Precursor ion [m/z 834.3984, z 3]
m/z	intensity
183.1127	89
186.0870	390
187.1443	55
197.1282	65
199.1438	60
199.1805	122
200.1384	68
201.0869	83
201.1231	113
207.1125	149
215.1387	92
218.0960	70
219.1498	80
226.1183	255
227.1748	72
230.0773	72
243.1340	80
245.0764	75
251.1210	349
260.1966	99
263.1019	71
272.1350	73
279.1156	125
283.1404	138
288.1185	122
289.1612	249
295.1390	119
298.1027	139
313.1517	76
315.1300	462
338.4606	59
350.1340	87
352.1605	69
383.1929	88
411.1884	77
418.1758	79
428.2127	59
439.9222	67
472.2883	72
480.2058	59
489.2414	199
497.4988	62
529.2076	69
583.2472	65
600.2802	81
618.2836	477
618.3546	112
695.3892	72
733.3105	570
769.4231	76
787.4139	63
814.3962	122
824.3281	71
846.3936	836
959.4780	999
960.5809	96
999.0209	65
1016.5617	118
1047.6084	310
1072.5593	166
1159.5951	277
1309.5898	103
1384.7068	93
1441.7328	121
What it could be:
  GQEISAEVMDGPQSIIIDEAENR, 99%
Theoretical neutral mass: 2500.1751 Da
Mass error: -0.7 ppm
Explained intensity: 68%
Backbone bonds with an ion: 14 of 22
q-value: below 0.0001
Organism: Chlorobaculum tepidum
Order taken from the database: G1-Q2, S5-V8, M9-D10, P12-Q13, A20-E21, N22-R23
Peak identities:
183.1127	89	internal IS-H2O
186.0870	390	b2
187.1443	55	n/a
197.1282	65	n/a
199.1438	60	n/a
199.1805	122	internal II-CO
200.1384	68	n/a
201.0869	83	internal AE
201.1231	113	internal IS
207.1125	149	n/a
215.1387	92	internal EI-CO
218.0960	70	n/a
219.1498	80	n/a
226.1183	255	internal PQ
227.1748	72	internal II
230.0773	72	n/a
243.1340	80	internal EI
245.0764	75	internal DE
251.1210	349	n/a
260.1966	99	n/a
263.1019	71	n/a
272.1350	73	y2-NH3
279.1156	125	n/a
283.1404	138	internal GPQ
288.1185	122	internal SAE
289.1612	249	y2
295.1390	119	internal PQS-H2O
298.1027	139	b3-NH3
313.1517	76	internal PQS
315.1300	462	b3
338.4606	59	n/a
350.1340	87	n/a
352.1605	69	n/a
383.1929	88	n/a
411.1884	77	b4-NH3
418.1758	79	n/a
428.2127	59	b4
439.9222	67	n/a
472.2883	72	n/a
480.2058	59	n/a
489.2414	199	y4
497.4988	62	n/a
529.2076	69	n/a
583.2472	65	n/a
600.2802	81	n/a
618.2836	477	y5
618.3546	112	n/a
695.3892	72	n/a
733.3105	570	y6
769.4231	76	n/a
787.4139	63	n/a
814.3962	122	b8
824.3281	71	n/a
846.3936	836	y7
959.4780	999	y8
960.5809	96	n/a
999.0209	65	n/a
1016.5617	118	n/a
1047.6084	310	n/a
1072.5593	166	y9
1159.5951	277	y10
1309.5898	103	n/a
1384.7068	93	y12
1441.7328	121	y13

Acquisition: The specimen is from Chlorobaculum tepidum TLS. Digestion: trypsin. Precursor fragmentation: HCD.